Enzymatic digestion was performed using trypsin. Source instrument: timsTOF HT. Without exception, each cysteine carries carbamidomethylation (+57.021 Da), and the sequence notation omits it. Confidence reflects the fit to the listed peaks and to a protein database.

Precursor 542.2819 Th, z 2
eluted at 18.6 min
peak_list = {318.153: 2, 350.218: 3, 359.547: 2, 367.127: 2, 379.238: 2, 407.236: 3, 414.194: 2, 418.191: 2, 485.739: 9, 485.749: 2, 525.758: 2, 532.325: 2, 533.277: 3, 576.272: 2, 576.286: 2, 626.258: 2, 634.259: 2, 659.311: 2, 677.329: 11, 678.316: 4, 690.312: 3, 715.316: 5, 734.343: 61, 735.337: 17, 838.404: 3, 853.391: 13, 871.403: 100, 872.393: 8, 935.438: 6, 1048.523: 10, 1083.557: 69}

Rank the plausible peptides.
LVHGTSNEAR (confidence 99%)

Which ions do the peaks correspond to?
ion	m/z
y5	576.272
y6	677.329
y7	734.343
y8	871.403
y9^2	485.739
b3	350.218
b4	407.236
b8	838.404
y6-18	659.311
y8-18	853.391
parent-18^2	533.277
parent	1083.557